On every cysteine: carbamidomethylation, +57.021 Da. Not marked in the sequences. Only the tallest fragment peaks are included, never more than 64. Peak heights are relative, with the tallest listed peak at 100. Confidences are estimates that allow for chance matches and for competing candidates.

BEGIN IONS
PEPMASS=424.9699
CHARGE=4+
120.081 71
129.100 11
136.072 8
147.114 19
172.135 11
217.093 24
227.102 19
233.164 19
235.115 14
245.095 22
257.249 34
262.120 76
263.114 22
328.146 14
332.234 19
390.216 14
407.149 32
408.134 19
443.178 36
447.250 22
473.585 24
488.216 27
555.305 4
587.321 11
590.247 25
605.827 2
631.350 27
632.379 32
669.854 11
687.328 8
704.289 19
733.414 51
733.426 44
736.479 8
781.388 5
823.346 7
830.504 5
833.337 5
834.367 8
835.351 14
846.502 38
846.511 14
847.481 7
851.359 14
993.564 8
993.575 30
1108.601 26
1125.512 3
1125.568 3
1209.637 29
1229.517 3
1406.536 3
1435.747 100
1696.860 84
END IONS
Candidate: FNPETDFLTGKDGKK
Assignment confidence: 99%
Modifications: none
Elemental formula: C76H117N19O25
Calculated mass: 1695.8468 Da
Matched intensity: 64%
Backbone bonds with an ion: 11 of 14
Observed mass: 1695.850 Da
Order not shown by the fragments: F1-N2, G10-K11, G13-K14
What each peak is: 1435.747: y13+, 1696.860: p+, 262.120: b2+, 120.081: immonium F, 733.426: y7+, 846.502: y8+, 443.178: int(PETD), 632.379: y6+, 993.575: y9+, 1209.637: y11+, 488.216: b4+, 1108.601: y10+, 590.247: int(PETDF), 245.095: b2-NH3+, 447.250: y4+, 227.102: int(PE), 147.114: y1+, 332.234: y3+, 704.289: b6+, 851.359: b7+, 669.854: y12++, 833.337: b7-H2O+

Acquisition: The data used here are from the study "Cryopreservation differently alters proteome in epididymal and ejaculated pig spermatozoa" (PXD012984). The biological source of the sample is Sus scrofa domesticus. Recorded for this sample: material: spermatozoa. The digesting enzyme was trypsin. The peptides were measured on TripleTOF 5600.